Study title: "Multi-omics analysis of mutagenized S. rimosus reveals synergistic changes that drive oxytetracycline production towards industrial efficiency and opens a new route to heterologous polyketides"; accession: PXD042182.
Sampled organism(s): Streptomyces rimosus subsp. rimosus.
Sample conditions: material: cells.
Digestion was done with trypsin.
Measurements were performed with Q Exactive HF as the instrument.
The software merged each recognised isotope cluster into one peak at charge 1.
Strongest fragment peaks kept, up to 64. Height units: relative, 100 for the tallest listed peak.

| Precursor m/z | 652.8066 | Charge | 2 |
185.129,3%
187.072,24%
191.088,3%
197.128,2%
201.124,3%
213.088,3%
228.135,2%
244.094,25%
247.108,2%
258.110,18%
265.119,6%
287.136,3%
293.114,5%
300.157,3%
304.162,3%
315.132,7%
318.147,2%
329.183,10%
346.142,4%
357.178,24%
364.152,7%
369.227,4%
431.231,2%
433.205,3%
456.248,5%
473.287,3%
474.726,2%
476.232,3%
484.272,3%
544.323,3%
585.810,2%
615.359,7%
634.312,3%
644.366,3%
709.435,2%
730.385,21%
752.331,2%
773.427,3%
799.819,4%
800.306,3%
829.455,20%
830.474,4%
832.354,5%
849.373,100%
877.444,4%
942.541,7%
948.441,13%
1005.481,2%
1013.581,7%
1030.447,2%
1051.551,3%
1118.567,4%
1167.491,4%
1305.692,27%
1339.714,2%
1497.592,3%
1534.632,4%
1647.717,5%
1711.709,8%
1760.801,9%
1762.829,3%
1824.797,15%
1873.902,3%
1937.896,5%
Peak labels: {"b2+": 187.072, "VP internal": 197.128, "LS internal": 201.124, "b3+": 244.094, "a4+": 329.183, "b4+": 357.178, "b5+": 456.248, "y8++": 474.726, "y7-NH3+": 832.354, "y7+": 849.373, "y8+": 948.441}
Candidate: DAGLVPC(+57.02)GLSC(+57.02)R - 90%
Monoisotopic mass: 1303.6013 Da
Intensity explained: 43%
Backbone bonds with an ion: 4 of 11
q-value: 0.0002
From protein: Aminomethyltransferase (gcvT1, A0ABY3YZ27)
Position in protein: 233-244
Species: Streptomyces rimosus